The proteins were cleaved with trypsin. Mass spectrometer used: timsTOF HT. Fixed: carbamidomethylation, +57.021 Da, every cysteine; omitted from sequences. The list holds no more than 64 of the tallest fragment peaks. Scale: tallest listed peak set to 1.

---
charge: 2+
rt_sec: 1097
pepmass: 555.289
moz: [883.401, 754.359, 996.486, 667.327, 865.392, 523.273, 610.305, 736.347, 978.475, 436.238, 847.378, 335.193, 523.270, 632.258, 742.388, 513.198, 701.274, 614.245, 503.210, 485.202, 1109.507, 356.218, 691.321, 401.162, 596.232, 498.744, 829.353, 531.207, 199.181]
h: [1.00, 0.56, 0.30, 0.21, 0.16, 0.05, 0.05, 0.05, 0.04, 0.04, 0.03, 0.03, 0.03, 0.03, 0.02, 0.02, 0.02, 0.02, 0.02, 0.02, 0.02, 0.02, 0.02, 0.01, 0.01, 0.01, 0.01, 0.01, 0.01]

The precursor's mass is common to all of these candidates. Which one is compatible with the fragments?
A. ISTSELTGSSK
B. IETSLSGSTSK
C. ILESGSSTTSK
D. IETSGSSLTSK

Select C (ILESGSSTTSK).

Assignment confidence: 99%
Assigned peaks: a(2) (199.181), y(3) (335.193), b(3) (356.218), y(4) (436.238), y(10) 2+ (498.744), y(5) (523.273), y(6) (610.305), y(7) (667.327), y(8)-H2O (736.347), y(8) (754.359), y(9)-H2O (865.392), y(9) (883.401), y(10)-H2O (978.475), y(10) (996.486)